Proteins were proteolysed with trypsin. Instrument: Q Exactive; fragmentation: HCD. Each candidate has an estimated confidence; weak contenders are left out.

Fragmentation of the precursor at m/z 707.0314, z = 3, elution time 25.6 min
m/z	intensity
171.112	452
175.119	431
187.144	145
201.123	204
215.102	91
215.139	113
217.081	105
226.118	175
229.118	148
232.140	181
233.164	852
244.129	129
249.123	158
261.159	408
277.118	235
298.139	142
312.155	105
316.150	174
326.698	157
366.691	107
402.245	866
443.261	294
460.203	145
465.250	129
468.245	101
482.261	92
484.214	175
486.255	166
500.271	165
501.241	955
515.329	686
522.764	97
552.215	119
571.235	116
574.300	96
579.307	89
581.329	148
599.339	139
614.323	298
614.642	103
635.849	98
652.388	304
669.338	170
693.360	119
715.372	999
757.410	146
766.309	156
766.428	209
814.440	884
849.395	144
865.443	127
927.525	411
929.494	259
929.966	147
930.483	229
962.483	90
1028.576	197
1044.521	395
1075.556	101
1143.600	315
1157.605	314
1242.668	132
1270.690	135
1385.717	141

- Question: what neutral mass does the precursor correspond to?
  Multiplying (m/z − 1.00728) by 3 gives a neutral mass of 2118.072 Da.

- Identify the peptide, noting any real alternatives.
  IFETDKDIIDYNHLGIGR
Certainty: 99%
Alternatives: -

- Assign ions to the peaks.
  y4 at 402.245 | a2 at 233.164 | y5 at 515.329 | y1 at 175.119 | b2 at 261.159 | y9 at 1044.521 | y10 at 1157.605 | y6 at 652.388 | y8 at 929.494 | int. FE at 277.118 | y7 at 766.428 | int. DI-28 at 201.123 | y2 at 232.140 | y17^3 at 669.338 | int. FE-28 at 249.123 | y6^2 at 326.698 | int. DI at 229.118 | y16^2 at 929.966 | y13^2 at 757.410 | int. TDKD at 460.203 | b7 at 849.395 | y12 at 1385.717 | y11 at 1270.690 | y8^2 at 465.250 | int. DK at 244.129 | y15^2 at 865.443 | y12^2 at 693.360 | int. TD at 217.081 | b9 at 1075.556 | y11^2 at 635.849 | y9^2 at 522.764 | b8 at 962.483 | y10^2 at 579.307
Another precursor seems to contribute: AVVDTLVTIPNDR/2 at m/z 706.89, with b2 at 171.112 | b5 at 486.255 | y4 at 501.241 | b6 at 599.339 | y5 at 614.323 | y6 at 715.372 | y7 at 814.440 | y8 at 927.525 | y9 at 1028.576 | y10 at 1143.600 | y11 at 1242.668